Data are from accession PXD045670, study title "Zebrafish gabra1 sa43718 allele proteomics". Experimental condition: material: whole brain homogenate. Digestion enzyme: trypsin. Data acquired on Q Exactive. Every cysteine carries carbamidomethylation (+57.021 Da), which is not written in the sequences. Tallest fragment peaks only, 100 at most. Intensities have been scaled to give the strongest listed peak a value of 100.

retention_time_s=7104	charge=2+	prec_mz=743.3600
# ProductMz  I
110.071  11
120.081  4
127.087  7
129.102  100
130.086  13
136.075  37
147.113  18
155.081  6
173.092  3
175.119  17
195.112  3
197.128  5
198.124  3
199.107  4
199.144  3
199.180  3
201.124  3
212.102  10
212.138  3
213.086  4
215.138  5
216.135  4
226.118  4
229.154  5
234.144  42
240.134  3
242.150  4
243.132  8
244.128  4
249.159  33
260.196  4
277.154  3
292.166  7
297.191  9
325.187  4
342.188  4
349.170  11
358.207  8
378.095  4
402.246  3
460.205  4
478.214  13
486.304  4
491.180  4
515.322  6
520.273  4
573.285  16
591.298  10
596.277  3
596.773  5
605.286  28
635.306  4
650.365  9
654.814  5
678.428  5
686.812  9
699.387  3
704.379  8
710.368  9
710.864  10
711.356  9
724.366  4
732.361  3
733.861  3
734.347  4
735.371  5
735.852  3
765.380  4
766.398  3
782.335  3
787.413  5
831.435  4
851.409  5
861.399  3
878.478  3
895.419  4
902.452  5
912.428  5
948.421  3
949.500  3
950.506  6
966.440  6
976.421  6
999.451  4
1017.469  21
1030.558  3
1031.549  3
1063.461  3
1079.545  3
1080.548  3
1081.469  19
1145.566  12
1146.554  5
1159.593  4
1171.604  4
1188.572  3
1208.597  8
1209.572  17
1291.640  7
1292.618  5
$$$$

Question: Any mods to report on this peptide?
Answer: Yes, record oxidation on M6.

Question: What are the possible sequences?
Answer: LYKDDM(ox)LLEDSK (confidence 99%)

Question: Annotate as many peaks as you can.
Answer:
147.113,y1
234.144,y2
349.170,y3
478.214,y4
591.298,y5
704.379,y6
851.409,y7
966.440,y8
1081.469,y9
1209.572,y10
605.286,y10(2+)
686.812,y11(2+)
277.154,b2
520.273,b4
635.306,b5
782.335,b6
895.419,b7
129.102,y1-H2O
130.086,y1-NH3
216.135,y2-H2O
460.205,y4-H2O
573.285,y5-H2O
787.413,y7-CH4SO
948.421,y8-H2O
1017.469,y9-CH4SO
1063.461,y9-H2O
1145.566,y10-CH4SO
596.277,y10-H2O(2+)
596.773,y10-NH3(2+)
654.814,y11-CH4SO(2+)
1188.572,b10-CH4SO
249.159,a2
711.356,prec-CH4SO(2+)
734.347,prec-H2O(2+)
215.138,int. LE-CO
243.132,int. LE
244.128,int. KD
292.166,int. YK
378.095,int. DDM(ox)
491.180,int. DDM(ox)L
136.075,imm(Y)

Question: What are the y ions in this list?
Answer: y1, y2, y3, y4, y5, y6, y7, y8, y9, y10 and y11.

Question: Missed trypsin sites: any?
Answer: 1 in total, after K3.

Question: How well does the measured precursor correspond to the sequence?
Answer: Theoretical m/z 743.3607; mass error -1.0 ppm.

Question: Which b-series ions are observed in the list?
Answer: b2, b4, b5, b6 and b7.